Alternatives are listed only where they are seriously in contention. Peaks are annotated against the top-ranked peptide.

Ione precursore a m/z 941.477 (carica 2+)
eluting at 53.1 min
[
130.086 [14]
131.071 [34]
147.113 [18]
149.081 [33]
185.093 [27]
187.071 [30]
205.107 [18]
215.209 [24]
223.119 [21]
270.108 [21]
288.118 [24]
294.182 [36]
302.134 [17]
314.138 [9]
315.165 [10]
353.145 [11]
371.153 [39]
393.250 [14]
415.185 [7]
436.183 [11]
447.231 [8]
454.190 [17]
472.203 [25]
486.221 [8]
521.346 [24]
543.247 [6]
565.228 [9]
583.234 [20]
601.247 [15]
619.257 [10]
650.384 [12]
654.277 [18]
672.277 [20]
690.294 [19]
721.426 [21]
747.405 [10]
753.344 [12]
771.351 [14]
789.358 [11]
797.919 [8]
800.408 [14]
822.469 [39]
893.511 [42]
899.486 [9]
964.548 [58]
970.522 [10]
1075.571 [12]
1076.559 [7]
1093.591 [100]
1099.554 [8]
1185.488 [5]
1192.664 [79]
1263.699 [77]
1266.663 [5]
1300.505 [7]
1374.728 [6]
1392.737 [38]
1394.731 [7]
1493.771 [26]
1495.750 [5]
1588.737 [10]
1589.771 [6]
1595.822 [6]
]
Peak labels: -
Candidates, best first: no confident match
Measured neutral mass: 1880.939 Da

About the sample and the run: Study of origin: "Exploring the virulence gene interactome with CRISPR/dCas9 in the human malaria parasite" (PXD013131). The biological source of the sample is Plasmodium falciparum 3D7. Formaldehyde cross-linked ring-stage parasites, nuclear chromatin sonicated, anti-HA immunoprecipitation of dCas9-3HA, on-bead trypsin/LysC digestion, C18 StageTip desalting; nanoLC-MS/MS data-dependent label-free on Q Exactive HF-X. Recorded for this sample: strain: 3D7. The proteins had been digested by trypsin. Recorded with HCD fragmentation (instrument: Q Exactive HF-X).